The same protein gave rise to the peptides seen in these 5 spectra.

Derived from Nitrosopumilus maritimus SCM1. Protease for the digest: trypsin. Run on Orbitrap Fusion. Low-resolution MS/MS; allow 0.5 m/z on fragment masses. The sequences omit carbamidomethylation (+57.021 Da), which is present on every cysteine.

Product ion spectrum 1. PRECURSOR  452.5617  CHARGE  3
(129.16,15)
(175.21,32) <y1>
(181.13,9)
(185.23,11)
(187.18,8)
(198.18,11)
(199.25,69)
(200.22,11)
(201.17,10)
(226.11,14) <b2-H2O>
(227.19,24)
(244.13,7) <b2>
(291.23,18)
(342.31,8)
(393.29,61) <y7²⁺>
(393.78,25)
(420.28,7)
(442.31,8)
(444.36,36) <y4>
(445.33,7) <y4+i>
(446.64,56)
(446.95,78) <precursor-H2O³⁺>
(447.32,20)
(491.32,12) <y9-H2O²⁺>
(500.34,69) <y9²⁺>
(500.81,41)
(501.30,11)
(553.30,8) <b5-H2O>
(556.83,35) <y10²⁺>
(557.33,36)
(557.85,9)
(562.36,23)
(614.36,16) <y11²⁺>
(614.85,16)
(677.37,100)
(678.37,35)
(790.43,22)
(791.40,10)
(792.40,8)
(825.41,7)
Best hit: QDLVDNARPGDR [confident]

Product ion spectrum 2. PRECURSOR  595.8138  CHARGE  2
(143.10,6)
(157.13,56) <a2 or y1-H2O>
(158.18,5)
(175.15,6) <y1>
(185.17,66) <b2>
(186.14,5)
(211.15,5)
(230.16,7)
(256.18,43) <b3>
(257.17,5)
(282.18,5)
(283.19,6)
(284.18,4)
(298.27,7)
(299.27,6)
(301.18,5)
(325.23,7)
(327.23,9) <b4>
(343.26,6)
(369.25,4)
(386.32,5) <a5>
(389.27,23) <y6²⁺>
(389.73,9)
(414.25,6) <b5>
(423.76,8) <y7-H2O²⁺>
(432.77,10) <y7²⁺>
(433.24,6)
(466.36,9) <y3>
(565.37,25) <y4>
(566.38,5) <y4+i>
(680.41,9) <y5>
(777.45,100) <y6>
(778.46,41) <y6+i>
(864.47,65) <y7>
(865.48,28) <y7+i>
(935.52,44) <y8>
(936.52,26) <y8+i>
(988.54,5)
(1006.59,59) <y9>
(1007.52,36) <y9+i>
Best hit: ALAASPDVYQR [confident]

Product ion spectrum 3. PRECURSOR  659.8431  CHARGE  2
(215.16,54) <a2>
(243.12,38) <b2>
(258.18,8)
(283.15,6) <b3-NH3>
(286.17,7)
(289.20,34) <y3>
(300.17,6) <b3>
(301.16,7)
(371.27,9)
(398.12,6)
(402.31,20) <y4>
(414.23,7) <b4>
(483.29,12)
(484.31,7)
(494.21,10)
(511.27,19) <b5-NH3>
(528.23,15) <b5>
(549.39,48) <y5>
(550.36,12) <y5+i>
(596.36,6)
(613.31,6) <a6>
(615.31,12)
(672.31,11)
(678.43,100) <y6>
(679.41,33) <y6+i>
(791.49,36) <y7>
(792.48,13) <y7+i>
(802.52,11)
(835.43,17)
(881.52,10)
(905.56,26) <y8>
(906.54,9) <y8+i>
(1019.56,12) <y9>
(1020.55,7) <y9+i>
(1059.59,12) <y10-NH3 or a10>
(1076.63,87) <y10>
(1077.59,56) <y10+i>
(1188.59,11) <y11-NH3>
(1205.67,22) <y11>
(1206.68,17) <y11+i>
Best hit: IEGNNIEFLGGR [confident]

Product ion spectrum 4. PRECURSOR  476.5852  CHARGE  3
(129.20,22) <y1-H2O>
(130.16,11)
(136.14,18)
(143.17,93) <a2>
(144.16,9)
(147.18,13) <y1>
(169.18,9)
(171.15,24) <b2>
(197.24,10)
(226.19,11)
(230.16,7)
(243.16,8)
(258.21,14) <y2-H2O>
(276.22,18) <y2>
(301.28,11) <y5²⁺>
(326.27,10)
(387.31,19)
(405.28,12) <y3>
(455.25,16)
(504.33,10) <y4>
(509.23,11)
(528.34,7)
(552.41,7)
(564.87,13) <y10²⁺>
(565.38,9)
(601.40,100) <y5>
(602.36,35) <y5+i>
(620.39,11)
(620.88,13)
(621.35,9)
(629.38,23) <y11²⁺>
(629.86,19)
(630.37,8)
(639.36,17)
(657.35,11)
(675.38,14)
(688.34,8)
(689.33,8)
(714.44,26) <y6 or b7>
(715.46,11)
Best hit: GLEGDNKIPVEEK [confident]

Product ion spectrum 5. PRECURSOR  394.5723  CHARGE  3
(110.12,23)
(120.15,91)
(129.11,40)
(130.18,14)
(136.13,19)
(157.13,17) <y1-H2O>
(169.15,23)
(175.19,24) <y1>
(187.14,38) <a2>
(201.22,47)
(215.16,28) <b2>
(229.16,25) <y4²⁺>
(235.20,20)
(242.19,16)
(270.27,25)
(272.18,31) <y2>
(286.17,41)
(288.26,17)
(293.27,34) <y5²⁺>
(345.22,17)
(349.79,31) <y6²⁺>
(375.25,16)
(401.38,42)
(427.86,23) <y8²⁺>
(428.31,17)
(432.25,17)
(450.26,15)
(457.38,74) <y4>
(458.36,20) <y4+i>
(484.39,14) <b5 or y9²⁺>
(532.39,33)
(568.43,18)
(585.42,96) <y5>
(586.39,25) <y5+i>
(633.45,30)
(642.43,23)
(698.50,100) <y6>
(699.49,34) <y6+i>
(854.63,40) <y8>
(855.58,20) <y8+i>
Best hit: VDLGVLQGKPR [confident]

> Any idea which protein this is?
DNA helicase (Nmar_0242, A9A310).

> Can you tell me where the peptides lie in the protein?
QDLVDNARPGDR (219-230), IEGNNIEFLGGR (259-270), ALAASPDVYQR (293-303), VDLGVLQGKPR (617-627), GLEGDNKIPVEEK (642-654).

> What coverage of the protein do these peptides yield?
59 out of 695 residues (8%).